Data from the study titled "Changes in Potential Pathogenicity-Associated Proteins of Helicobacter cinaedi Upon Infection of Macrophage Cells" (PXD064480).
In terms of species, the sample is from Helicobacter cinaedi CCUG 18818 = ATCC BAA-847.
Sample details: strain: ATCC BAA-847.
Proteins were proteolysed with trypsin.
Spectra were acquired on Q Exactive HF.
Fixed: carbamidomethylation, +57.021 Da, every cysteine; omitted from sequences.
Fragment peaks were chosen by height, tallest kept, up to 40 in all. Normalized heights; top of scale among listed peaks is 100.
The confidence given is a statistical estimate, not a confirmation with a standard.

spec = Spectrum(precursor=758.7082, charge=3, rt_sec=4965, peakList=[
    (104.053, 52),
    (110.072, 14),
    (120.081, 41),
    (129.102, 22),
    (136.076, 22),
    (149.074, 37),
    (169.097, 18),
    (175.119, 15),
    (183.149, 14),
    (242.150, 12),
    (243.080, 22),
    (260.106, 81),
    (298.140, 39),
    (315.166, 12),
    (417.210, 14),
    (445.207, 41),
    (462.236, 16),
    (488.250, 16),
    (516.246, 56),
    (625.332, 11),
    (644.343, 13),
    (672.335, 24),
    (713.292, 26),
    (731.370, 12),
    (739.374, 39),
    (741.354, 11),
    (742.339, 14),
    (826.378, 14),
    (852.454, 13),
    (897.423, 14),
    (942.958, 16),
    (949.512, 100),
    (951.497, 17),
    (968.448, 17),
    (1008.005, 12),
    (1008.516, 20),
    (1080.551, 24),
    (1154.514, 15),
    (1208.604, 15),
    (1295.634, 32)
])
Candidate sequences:
1. MQIQNLNHSQMPINTSYVR [0.99]
Modifications: none
Molecular formula: C96H156N30O30S2
Theoretical neutral mass: 2273.1045 Da
Precursor error: -0.8 ppm
Bonds covered: 9 of 18
Protein: Uncharacterized protein (HCBAA847_2169, A0AAI8MPH5)
Protein positions: 1-19
Organism: Helicobacter cinaedi
Precursor neutral mass: 2273.103 Da
Ion assignments: 175.12 is y(1) +R, 625.33 is y(5), 739.37 is y(6) +N, 852.45 is y(7) +I, 949.51 is y(8) +P, 1080.55 is y(9) +M, 1208.60 is y(10) +Q, 1295.63 is y(11) +S, 1008.01 is y(17)++, 260.11 is b(2) +MQ, 942.96 is y(16)-NH3++, 243.08 is b(2)-NH3, 242.15 is int(QI), 104.05 is imm(M), 110.07 is imm(H), 136.08 is imm(Y)